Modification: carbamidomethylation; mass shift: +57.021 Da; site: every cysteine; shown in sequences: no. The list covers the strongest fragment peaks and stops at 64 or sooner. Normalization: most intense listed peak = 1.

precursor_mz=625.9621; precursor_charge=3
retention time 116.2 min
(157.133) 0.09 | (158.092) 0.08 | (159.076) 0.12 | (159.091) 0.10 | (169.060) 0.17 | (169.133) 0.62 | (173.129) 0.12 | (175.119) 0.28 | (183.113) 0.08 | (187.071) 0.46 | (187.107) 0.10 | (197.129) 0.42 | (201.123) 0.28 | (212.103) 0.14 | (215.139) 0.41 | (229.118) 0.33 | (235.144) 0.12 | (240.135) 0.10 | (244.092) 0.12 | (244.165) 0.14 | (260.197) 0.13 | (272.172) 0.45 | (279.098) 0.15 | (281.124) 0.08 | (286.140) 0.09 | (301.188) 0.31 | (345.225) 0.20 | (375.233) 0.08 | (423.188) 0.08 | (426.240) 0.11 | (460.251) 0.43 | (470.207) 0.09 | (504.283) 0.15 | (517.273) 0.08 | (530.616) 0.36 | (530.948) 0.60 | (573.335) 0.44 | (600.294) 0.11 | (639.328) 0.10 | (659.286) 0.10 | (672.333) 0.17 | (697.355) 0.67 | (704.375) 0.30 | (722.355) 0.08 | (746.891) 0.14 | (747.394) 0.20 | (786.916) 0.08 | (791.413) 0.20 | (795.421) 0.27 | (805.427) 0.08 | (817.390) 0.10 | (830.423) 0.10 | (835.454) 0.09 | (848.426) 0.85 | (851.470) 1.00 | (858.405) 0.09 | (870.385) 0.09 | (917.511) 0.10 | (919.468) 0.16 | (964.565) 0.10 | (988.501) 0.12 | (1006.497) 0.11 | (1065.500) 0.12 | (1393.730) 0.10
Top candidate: LDVEDSPNSAGSMIDAVR 0.99
Modified residues: none; Molecular formula: C76H126N22O31S; Precursor mass error: -1.9 ppm; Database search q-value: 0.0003; Protein match: Myo-inositol-1-phosphate synthase GAPDH-like domain-containing protein (aq_1763, O67641); Location: 299-316; Protein's organism: Aquifex aeolicus; Precursor neutral mass: 1874.864 Da; Order not shown by the fragments: L1-D2, V3-S6, P7-N8, A16-V17
Peak annotations: y1-NH3 158.09; y1 175.12; a2 201.12; b2 229.12; internal-DAV 286.14; y3 345.23; y4 460.25; y5 573.34; y12-H2O++ 600.29; b6 659.29; y6 704.38; y7 791.41; y8-H2O 830.42; y8 848.43; b8 870.39; y9 919.47; y10 1006.50

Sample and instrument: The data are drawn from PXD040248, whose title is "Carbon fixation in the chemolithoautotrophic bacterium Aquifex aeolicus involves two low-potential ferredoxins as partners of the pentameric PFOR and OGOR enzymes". The biological material was derived from Aquifex aeolicus. The sample: strain: VF5; material: cells; medium: SME mineral medium with thiosulfate under H2/CO2; time: late exponential phase; extract: total protein extract (5% SDS), S-Trap digestion. The peptides come from proteins digested with trypsin. Setup: Q Exactive, HCD.